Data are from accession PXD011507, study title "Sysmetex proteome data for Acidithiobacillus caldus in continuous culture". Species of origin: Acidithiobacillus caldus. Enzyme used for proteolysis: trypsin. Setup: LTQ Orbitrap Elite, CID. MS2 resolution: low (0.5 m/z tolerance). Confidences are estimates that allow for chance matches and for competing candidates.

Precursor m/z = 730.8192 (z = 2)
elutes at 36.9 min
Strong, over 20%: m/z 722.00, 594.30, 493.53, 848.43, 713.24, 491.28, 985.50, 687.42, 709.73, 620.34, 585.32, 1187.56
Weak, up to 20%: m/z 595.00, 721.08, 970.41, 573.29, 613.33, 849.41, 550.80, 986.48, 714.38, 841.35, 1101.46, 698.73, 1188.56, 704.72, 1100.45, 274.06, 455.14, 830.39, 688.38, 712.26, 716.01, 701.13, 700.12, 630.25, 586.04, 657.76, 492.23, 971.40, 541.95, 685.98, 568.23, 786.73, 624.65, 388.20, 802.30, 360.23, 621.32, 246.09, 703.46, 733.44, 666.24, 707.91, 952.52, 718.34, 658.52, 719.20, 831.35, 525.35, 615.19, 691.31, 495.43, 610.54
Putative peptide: SWSDHDLEMQGR
How sure: near certain
Modifications: none
Chemical formula: C60H89N19O22S
Precursor error: +6.0 ppm
Measured neutral mass: 1459.624 Da
Order not fixed by the main ion series: Q10-R12
Ion assignments:
246.09 a2
274.06 b2
360.23 y3
491.28 y4
492.23 y4 iso1
493.53 y8²⁺
550.80 y9²⁺
585.32 a5
594.30 y10²⁺
613.33 b5
620.34 y5
621.32 y5 iso1
687.42 y11²⁺
722.00 precursor-H2O²⁺
733.44 y6
830.39 y7-H2O
841.35 b7
848.43 y7
849.41 y7 iso1
952.52 b8-H2O
970.41 b8
971.40 b8 iso1
985.50 y8
986.48 y8 iso1
1100.45 y9
1101.46 b9
1187.56 y10
1188.56 y10 iso1